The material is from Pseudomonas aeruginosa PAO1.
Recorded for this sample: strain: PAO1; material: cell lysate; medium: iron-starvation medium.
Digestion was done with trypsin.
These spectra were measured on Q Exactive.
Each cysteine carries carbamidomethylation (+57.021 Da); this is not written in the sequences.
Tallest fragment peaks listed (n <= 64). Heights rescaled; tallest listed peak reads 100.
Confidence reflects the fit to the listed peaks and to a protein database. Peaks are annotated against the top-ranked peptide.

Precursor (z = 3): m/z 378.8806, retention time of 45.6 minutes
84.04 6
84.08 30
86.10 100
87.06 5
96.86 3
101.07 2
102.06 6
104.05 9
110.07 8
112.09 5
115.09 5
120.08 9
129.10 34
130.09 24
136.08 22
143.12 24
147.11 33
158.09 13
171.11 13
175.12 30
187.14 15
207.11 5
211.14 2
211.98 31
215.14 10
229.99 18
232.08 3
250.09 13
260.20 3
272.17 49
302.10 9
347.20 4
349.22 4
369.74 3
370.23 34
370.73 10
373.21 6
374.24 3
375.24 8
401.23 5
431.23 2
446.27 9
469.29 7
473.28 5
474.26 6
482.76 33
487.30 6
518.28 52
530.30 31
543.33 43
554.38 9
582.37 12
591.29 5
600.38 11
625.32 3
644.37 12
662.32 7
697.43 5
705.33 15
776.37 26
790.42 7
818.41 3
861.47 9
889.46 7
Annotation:
147.11  y1 +K
260.20  y2 +I
374.24  y3 +N
401.23  y7++
482.76  y8++ +Y
518.28  y9++ +A
171.11  b2 +VA
129.10  y1-H2O
130.09  y1-NH3
143.12  a2
373.21  prec-NH3+++
84.08  imm. K-NH3
86.10  imm. L/I
87.06  imm. N
112.09  imm. R-NH3
136.08  imm. Y
Likeliest peptide: VAYVRGDNIK (0.95)
Matched intensity: 42%
Bonds covered: 6 of 9
From protein: Probable outer membrane protein (PA2760, Q9I083)
Residues: 352-361
Protein's organism: Pseudomonas aeruginosa
Observed mass: 1133.620 Da